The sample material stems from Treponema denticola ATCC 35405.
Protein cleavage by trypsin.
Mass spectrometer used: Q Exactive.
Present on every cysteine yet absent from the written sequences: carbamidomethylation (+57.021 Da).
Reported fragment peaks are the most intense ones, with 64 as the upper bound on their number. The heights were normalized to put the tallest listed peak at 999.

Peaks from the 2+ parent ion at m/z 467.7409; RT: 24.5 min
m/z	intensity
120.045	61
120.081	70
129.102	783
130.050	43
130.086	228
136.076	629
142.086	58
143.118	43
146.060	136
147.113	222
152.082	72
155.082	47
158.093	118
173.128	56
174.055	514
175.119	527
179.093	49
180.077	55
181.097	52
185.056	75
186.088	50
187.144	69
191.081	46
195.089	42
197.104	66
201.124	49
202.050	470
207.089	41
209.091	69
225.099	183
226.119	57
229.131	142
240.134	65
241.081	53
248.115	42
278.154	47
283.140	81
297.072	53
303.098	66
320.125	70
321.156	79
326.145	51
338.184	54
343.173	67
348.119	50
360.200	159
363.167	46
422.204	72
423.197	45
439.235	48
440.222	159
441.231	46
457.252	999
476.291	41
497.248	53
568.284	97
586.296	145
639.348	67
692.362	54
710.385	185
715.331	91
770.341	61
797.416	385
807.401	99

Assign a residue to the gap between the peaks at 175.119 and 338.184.
Here the gap is 163.065, a match for tyrosine (Y) with its residue mass of 163.063.

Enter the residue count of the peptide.
Number of residues: 8.

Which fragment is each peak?
imm Y (136.076), y1-NH3 (158.093), y1 (175.119), a2 (197.104), b2-H2O (207.089), b2 (225.099), y2-NH3 (321.156), y2 (338.184), y3-NH3 (422.204), y3 (439.235), y5 (639.348), y6 (710.385), y7 (797.416)

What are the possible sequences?
HSASLTYR
Est. probability: 99%
Lower-ranked matches: none in contention

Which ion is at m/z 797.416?
m/z 797.416 is assigned as y7, that is, the last 7 residues (SASLTYR), charge 1+.